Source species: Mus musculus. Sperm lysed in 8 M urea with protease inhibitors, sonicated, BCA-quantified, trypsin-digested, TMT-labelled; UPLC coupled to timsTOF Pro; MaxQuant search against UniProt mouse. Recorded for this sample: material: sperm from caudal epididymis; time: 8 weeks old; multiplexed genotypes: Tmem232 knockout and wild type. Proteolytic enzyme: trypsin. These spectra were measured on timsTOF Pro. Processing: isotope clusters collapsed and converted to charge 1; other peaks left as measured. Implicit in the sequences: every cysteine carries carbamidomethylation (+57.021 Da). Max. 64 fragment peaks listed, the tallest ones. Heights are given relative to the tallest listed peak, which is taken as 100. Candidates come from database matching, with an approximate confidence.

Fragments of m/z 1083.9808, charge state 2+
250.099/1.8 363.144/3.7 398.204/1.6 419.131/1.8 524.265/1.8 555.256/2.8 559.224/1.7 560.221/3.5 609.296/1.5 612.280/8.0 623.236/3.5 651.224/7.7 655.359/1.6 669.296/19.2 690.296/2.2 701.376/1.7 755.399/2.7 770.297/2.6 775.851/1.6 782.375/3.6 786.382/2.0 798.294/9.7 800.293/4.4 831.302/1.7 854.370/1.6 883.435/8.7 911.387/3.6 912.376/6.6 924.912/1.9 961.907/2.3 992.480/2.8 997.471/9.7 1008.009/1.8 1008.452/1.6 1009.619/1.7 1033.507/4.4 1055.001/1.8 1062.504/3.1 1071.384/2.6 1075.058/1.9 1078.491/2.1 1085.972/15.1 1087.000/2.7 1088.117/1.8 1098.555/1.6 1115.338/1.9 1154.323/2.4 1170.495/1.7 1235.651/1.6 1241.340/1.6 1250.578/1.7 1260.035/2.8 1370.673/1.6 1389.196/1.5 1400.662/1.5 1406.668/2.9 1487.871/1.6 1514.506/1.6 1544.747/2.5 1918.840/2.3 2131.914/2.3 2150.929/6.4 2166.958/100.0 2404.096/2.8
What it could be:
* [Gln->pyro-Glu]-QHNCQFLCVNTIGGFTCK, probability 65%
* [Gln->pyro-Glu]-QHNCQFLCVNTLGGFTCK, probability 30%
These differ only by I and L, which have the same mass.
Measured neutral mass: 2165.947 Da
Fragment matches, assuming the first: 669.296 (y6), 997.471 (y9), 798.294 (b6), 883.435 (y8), 612.280 (y5), 651.224 (b5), 363.144 (b3), 911.387 (b7), 782.375 (y7), 623.236 (a5), 555.256 (y4), 770.297 (a6), 1918.840 (y16), 1170.495 (b9)